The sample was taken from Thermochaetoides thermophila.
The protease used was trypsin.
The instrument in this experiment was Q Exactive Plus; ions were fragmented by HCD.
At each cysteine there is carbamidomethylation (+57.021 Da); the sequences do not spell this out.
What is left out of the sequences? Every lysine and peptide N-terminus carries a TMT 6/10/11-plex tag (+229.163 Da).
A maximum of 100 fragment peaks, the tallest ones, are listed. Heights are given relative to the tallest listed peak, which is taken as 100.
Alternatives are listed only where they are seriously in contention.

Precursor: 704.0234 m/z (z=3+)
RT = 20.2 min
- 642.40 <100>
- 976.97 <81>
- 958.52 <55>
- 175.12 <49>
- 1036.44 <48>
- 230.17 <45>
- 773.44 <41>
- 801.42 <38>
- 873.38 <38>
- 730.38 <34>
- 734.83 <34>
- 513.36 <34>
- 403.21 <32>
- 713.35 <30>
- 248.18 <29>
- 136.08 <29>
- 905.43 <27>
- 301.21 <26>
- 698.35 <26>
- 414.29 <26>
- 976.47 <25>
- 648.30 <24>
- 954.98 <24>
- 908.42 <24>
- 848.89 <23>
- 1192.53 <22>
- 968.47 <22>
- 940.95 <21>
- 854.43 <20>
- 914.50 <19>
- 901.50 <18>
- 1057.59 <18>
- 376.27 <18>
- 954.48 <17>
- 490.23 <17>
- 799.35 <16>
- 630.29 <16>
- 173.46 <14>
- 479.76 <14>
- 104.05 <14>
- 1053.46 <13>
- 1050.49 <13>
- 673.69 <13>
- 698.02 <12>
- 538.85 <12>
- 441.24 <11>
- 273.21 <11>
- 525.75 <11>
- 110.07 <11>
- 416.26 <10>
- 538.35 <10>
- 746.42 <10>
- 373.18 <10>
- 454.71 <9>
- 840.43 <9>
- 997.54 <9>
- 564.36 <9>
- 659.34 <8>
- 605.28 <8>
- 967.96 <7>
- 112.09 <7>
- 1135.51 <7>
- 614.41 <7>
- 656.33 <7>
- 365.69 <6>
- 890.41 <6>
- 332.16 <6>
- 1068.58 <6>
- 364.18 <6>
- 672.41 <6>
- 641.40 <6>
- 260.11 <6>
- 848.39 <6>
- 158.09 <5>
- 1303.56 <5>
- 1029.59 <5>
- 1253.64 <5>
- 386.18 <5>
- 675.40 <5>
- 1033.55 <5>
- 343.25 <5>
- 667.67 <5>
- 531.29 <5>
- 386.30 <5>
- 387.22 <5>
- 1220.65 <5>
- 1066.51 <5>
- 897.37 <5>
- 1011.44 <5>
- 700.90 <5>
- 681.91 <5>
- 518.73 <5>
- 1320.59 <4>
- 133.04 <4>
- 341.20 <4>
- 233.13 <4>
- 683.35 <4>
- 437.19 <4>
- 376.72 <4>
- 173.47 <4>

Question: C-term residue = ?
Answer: Arginine [R].

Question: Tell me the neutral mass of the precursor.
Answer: 2109.048 Da, calculated as (m/z − 1.00728) × 3.

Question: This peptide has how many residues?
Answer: The peptide is 16 residues long.

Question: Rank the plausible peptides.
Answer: ALVEMQGVYCGNRPMR 0.99

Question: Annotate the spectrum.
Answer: 104.05 [imm(M)]; 112.09 [imm(R-NH3)]; 133.04 [imm(C(cam))]; 136.08 [imm(Y)]; 158.09 [y1-NH3]; 175.12 [y1]; 230.17 [cleaved tag]; 260.11 [int MQ]; 273.21 [a1]; 301.21 [b1]; 365.69 [y6^2]; 386.18 [y3-NH3]; 386.30 [a2]; 403.21 [y3]; 414.29 [b2]; 437.19 [y7-NH3^2]; 513.36 [b3]; 518.73 [y8-NH3^2]; 605.28 [y10^2]; 614.41 [a4]; 642.40 [b4]; 656.33 [y5-NH3]; 698.02 [precursor-H2O^3]; 698.35 [precursor-NH3^3]; 713.35 [y6-NH3]; 730.38 [y6]; 734.83 [y12^2]; 773.44 [b5]; 799.35 [y13^2]; 848.89 [y14^2]; 854.43 [b13^2]; 873.38 [y7-NH3]; 890.41 [y7]; 901.50 [b6]; 905.43 [y15^2]; 958.52 [b7]; 968.47 [b15^2]; 1029.59 [a8]; 1036.44 [y8-NH3]; 1053.46 [y8]; 1057.59 [b8]; 1135.51 [y9-NH3]; 1192.53 [y10-NH3]; 1220.65 [b9]; 1320.59 [y11-NH3]

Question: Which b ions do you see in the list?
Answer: b1, b2, b3, b4, b5, b6, b7, b8, b9, b13 and b15.

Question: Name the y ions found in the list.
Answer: y1, y3, y6, y7, y8, y10, y12, y13, y14 and y15.

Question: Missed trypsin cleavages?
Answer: No.